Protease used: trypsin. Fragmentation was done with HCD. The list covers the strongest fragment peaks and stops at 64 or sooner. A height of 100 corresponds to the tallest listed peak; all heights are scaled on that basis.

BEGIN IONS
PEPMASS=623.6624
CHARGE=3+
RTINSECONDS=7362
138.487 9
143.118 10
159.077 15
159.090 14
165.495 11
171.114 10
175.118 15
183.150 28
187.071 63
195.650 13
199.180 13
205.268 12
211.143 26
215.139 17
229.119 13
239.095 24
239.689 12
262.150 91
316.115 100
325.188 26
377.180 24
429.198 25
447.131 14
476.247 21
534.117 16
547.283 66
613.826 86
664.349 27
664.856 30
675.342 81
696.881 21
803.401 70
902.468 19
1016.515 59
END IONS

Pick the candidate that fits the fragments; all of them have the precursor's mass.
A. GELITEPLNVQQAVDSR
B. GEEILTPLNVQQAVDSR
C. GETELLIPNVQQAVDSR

The answer is GEEILTPLNVQQAVDSR, option B.

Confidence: near certain
Ion assignments:
143.118 → int. AV-CO
159.077 → a2
171.114 → int. AV
175.118 → y1
183.150 → int. PL-CO
187.071 → b2
211.143 → int. PL
215.139 → int. LT
262.150 → y2
316.115 → b3
325.188 → int. PLN
377.180 → y3
429.198 → b4
476.247 → y4
547.283 → y5
613.826 → y11++
664.349 → y12++
664.856 → y12++ isotope
675.342 → y6
803.401 → y7
902.468 → y8
1016.515 → y9